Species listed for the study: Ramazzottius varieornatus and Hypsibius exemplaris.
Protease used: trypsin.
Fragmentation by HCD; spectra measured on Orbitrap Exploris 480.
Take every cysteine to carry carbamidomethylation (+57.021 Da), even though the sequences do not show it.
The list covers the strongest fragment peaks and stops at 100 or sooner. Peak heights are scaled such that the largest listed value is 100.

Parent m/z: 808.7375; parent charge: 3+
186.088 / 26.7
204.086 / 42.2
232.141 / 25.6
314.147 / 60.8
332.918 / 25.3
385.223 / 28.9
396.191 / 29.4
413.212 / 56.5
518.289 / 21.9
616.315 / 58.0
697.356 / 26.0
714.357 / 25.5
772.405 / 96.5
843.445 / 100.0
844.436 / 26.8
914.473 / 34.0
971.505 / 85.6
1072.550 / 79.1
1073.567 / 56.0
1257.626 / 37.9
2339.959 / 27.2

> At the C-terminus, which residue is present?
Arginine, symbol R.

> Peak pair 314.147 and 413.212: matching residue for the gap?
Difference 99.065, in line with valine (V) (residue mass 99.068).

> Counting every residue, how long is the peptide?
It has 24 residues.

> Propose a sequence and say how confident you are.
GQQVQGVDLNQGQTGAAGVQQQGR
Reliability: 0.99

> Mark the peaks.
b2 at 186.088 | y2 at 232.141 | b3 at 314.147 | b4-NH3 at 396.191 | b4 at 413.212 | y5 at 616.315 | b7 at 697.356 | y7 at 772.405 | y8 at 843.445 | y9 at 914.473 | y10 at 971.505 | y11 at 1072.550 | y13 at 1257.626

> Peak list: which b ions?
b2, b3, b4 and b7.

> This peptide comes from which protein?
Chitin-binding type-2 domain-containing protein (RvY_13323-1, A0A1D1VRI6, Ramazzottius varieornatus), residues 242 to 265.